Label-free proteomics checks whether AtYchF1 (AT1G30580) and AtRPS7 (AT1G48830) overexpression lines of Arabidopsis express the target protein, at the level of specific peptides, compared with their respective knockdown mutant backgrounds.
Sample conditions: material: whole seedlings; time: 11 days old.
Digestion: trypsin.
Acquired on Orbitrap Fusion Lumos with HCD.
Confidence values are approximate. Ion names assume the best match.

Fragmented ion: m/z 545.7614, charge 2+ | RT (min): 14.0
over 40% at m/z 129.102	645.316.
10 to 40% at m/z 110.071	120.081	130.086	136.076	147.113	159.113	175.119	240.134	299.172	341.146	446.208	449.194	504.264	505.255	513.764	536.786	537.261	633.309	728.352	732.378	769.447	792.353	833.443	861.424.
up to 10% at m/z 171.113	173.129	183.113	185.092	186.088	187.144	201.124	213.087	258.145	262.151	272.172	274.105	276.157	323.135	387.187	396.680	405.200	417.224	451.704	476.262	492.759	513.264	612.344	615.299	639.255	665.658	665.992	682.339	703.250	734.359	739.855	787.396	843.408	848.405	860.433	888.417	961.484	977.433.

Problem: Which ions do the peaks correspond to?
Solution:
m/z 175.119: y1 +R
m/z 449.194: y3 +NC[+57.0215]
m/z 645.316: y5 +PV
m/z 792.353: y6 +M[+15.9949]
m/z 396.680: y6(2+)
m/z 977.433: y8 +GQ
m/z 171.113: b2 +LG
m/z 299.172: b3 +Q
m/z 446.208: b4 +M[+15.9949]
m/z 728.352: y6-CH4SO
m/z 513.764: precursor-CH4SO(2+)

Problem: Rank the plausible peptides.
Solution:
- LGQM[+15.9949]PVNC[+57.0215]R | confident

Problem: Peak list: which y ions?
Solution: y1, y3, y5, y6 and y8.

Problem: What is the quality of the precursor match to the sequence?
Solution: The theoretical m/z is 545.7602, which gives an error of +2.1 ppm.